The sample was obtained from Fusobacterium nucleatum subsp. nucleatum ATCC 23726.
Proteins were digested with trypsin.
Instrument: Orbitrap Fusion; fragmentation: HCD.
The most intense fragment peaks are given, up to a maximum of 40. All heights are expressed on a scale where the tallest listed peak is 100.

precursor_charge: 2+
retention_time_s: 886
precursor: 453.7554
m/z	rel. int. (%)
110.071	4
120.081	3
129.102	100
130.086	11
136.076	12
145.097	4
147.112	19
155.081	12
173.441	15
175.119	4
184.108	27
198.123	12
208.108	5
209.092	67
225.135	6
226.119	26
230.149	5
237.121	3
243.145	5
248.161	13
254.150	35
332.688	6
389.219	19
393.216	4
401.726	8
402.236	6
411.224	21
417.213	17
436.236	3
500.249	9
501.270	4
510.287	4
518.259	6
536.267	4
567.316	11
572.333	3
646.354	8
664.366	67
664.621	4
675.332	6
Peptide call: NKPGVYTK - almost certain, 98%
Chemical formula: C41H67N11O12; Monoisotopic mass: 905.4971 Da; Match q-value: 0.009; Precursor neutral mass: 905.496 Da
Peak annotations: 147.112: y1, 248.161: y2, 411.224: y3, 510.287: y4, 567.316: y5, 664.366: y6, 332.688: y6++, 243.145: b2, 129.102: y1-H2O, 130.086: y1-NH3, 230.149: y2-H2O, 393.216: y3-H2O, 646.354: y6-H2O, 225.135: b2-H2O, 226.119: b2-NH3, 254.150: int(PGV), 417.213: int(PGVY), 518.259: int(PGVYT), 136.076: immonium Y